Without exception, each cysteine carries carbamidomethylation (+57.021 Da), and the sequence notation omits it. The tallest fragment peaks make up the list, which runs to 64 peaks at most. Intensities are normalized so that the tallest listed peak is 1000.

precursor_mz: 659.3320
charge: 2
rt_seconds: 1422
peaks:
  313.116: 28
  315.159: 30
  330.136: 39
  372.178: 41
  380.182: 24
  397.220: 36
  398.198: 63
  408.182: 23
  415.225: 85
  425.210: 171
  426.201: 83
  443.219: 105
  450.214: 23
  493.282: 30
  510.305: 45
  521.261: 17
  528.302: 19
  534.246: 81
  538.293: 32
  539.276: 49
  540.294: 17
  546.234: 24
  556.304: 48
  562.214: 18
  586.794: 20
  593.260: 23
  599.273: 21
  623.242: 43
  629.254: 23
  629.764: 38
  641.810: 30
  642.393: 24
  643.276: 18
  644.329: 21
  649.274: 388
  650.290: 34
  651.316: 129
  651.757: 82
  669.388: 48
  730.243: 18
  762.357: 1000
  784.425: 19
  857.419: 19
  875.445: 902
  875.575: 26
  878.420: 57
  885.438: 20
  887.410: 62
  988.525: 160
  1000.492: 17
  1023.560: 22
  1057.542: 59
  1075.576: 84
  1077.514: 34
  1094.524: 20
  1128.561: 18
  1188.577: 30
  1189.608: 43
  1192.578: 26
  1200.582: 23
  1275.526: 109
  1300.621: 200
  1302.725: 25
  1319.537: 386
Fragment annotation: y4 (534.246) | y5 (649.274) | y6 (762.357) | y7 (875.445) | y8 (988.525) | y9 (1075.576) | y9++ (538.293) | y10 (1189.608) | b4 (330.136) | b5 (443.219) | b6 (556.304) | b7 (669.388) | b8 (784.425) | y7-H2O (857.419) | y9-H2O (1057.542) | y10-NH3++ (586.794) | b4-NH3 (313.116) | b5-H2O (425.210) | b5-NH3 (426.201) | b6-NH3 (539.276) | a5 (415.225)
Potential peptides:
  GANSLILDETER (99%)
Mods: none | Theoretical neutral mass: 1316.6572 Da | Precursor mass error: -5.9 ppm | Bonds covered: 7 of 11 | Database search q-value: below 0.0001 | Organism: Periconia digitata | Order taken from the database: G1-A2, E9-R12

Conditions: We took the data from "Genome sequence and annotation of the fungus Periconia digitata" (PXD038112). Source organism: Periconia digitata. Sample conditions: strain: Y3 (CNCM I-4278); material: mycelium. Proteolytic enzyme: trypsin. Data acquired on timsTOF Pro.